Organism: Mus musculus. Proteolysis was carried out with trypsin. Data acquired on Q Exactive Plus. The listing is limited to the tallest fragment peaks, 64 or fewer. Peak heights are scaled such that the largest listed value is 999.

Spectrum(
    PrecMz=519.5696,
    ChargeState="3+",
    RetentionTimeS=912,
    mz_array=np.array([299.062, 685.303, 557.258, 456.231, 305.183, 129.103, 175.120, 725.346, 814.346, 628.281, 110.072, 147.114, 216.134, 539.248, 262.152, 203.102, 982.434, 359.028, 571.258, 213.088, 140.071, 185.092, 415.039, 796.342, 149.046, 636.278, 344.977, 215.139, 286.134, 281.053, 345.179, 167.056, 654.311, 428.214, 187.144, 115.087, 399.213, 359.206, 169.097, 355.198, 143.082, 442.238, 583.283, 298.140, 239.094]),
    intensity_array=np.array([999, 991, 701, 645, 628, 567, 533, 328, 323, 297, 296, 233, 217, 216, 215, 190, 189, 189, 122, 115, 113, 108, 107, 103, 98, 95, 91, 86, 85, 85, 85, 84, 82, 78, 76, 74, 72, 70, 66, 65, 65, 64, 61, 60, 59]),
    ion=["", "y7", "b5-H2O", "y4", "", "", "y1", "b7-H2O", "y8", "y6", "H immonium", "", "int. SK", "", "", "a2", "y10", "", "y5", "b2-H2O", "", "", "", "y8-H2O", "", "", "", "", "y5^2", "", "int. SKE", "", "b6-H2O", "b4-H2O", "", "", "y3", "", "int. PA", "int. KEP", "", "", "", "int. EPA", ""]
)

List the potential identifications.
ETSKEPAEGGDGSHR
Confidence: 0.99
Alternative assignments: n/a

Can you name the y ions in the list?
y1, y3, y4, y5, y6, y7, y8 and y10.

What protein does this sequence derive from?
Synaptic vesicle membrane protein VAT-1 homolog-like (Vat1l, Q80TB8), residues 19 to 33.